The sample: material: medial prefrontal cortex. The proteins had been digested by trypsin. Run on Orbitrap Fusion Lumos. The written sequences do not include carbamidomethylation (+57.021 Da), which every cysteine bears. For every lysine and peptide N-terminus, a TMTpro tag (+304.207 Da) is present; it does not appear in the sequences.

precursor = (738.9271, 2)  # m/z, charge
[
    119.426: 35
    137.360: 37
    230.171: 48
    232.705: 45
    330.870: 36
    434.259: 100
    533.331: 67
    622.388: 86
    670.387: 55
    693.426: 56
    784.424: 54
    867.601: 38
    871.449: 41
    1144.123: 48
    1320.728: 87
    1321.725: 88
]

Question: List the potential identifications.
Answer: EVHNAGNK, probability 0.99

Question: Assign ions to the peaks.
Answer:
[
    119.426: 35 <unassigned>
    137.360: 37 <unassigned>
    230.171: 48 <unassigned>
    232.705: 45 <unassigned>
    330.870: 36 <unassigned>
    434.259: 100 <b1>
    533.331: 67 <b2>
    622.388: 86 <y3>
    670.387: 55 <b3>
    693.426: 56 <y4>
    784.424: 54 <b4>
    867.601: 38 <unassigned>
    871.449: 41 <unassigned>
    1144.123: 48 <unassigned>
    1320.728: 87 <unassigned>
    1321.725: 88 <unassigned>
]

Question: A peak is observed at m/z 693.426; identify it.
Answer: The ion y4 accounts for m/z 693.426: the last 4 residues (AGNK), charge 1+.